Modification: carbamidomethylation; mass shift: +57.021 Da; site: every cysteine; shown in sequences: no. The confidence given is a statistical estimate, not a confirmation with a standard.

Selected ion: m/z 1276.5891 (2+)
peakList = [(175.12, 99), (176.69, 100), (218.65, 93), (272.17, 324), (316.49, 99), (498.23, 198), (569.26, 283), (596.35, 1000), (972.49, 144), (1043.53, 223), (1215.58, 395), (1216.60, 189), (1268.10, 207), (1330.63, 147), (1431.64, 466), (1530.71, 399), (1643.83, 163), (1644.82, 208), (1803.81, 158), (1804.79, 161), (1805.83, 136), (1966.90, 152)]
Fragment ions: 175.12 (y1 +R), 272.17 (y2 +P), 596.35 (y5 +PNI), 972.49 (y9), 1043.53 (y10 +A), 1215.58 (y12 +GD), 1330.63 (y13 +D), 1431.64 (y14 +T), 1530.71 (y15 +V), 1643.83 (y16 +I), 1803.81 (y17 +C), 1966.90 (y18 +Y), 498.23 (b5-NH3), 569.26 (b6-NH3), 1268.10 (precursor-NH3^2), 1644.82 (y16 M+1)
Plausible peptides:
#1 QGTEVAYCIVTDGDAGGFDPNIPR - 99%
Calculated monoisotopic mass: 2551.1649 Da; Precursor mass error: -0.5 ppm; Intensity explained: 85%; Backbone bonds with an ion: 12 of 23; Residues whose order the peaks leave open: Q1-A6, G13-D14, G16-D19, P20-I22

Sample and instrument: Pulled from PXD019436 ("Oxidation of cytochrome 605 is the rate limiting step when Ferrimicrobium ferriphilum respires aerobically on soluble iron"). Taxonomy: Ferrimicrobium acidiphilum DSM 19497. Digestion protease: trypsin. Instrument: Orbitrap Fusion; fragmentation: HCD.